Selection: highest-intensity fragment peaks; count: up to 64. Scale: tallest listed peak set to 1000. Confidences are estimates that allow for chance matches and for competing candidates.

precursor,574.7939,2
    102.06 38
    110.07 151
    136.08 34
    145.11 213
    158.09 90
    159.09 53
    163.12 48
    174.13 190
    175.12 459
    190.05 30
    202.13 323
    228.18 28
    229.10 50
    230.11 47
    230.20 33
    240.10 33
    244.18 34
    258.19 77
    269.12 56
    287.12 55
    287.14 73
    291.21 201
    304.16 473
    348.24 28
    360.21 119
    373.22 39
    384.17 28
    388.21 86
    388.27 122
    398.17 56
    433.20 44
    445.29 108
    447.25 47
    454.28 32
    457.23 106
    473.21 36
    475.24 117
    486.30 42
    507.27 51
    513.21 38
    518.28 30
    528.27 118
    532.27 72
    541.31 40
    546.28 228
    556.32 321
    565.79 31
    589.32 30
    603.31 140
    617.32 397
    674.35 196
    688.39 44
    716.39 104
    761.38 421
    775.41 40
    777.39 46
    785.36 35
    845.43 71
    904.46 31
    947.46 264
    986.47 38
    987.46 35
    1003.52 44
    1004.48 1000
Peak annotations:
  175.12 y1
  304.16 y2
  433.20 y3
  532.27 y4
  603.31 y5
  674.35 y6
  761.38 y7
  947.46 y8
  202.13 b1
  388.21 b2
  475.24 b3
  546.28 b4
  617.32 b5
  716.39 b6
  845.43 b7
  158.09 y1-NH3
  287.14 y2-NH3
  457.23 b3-H2O
  528.27 b4-H2O
  174.13 a1
  360.21 a2
  447.25 a3
  518.28 a4
  589.32 a5
  688.39 a6
  565.79 parent-H2O^2+
  230.11 int SAA
  102.06 immonium E
  159.09 immonium W
  145.11 intact tag
Leading candidate: (itraq4)-GWSAAVEER - 99%
PTMs: an iTRAQ 4-plex tag on the N-terminus
Calculated mass: 1147.5744 Da
Mass error: -1.0 ppm
Explained intensity: 60%
Backbone bonds with an ion: 8 of 8
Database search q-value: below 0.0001
From protein: Protein 4.2 (Epb42, P49222)
Protein positions: 89-97
Observed mass: 1147.573 Da
Order taken from the database: none

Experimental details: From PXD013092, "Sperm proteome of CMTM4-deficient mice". Species: Mus musculus. The peptides result from digestion with trypsin. The mass spectrometer was Q Exactive.